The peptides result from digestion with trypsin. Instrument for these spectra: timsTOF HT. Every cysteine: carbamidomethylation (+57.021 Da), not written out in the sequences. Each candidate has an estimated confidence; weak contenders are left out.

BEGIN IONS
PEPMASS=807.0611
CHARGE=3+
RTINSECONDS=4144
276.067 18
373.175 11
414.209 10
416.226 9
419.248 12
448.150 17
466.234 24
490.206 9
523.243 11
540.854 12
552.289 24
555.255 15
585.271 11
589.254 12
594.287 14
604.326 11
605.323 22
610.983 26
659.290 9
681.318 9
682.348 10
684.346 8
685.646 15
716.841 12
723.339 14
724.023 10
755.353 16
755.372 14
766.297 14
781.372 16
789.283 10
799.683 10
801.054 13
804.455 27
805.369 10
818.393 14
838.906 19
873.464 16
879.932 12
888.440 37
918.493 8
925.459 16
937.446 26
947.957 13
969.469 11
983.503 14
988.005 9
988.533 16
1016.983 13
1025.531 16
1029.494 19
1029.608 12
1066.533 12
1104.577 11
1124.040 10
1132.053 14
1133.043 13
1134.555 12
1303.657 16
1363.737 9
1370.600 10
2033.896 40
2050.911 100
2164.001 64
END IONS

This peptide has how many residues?
Peptide length = 21 residues.

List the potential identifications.
GVVICDTLEEAEATIHDFMIR, 0.99

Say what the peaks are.
373.175 → int. AEAT
419.248 → y3
552.289 → y9++
716.841 → y12++
781.372 → y13++
801.054 → precursor-H2O+++
818.393 → y6
879.932 → y15-NH3++
888.440 → y15++
937.446 → y16-NH3++
969.469 → b9-H2O
1132.053 → y19++
1303.657 → y11
2033.896 → y17-NH3
2050.911 → y17
2164.001 → y18